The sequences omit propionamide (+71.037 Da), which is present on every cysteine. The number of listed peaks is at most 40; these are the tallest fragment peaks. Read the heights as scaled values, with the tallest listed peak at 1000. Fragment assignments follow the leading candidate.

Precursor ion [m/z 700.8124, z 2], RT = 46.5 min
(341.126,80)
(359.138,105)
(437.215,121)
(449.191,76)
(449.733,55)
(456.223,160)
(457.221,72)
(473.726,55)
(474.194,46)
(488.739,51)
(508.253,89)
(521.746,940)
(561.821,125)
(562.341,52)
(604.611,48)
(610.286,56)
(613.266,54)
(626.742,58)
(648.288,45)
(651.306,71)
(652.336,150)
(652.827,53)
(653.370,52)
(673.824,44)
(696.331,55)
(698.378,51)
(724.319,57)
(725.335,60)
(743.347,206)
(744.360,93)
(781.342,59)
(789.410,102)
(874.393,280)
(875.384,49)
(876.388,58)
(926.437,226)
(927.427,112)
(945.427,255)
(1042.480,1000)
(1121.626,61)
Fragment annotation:
b3-H2O: 341.126
b3: 359.138
y4: 456.223
y9++: 521.746
y6-H2O: 725.335
y6: 743.347
y7: 874.393
y8-H2O: 927.427
y8: 945.427
y9: 1042.480
Top hit: DGWPAMCIHGDK 0.90
Mods: only the fixed ones; Precursor mass error: +6.4 ppm; Intensity explained: 59%; Bonds covered: 5 of 11; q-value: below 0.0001; Protein match: Probable ATP-dependent RNA helicase DDX17 (DDX17, Q92841); Position in protein: 441-452; Observed mass: 1399.610 Da

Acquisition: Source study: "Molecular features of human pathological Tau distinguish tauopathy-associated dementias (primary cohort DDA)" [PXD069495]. Sample from Homo sapiens. Recorded for this sample: material: cerebral cortex; clinical group: Alzheimer disease; extract: sarkosyl-insoluble fraction. Enzyme used for proteolysis: trypsin. The instrument used was timsTOF Pro.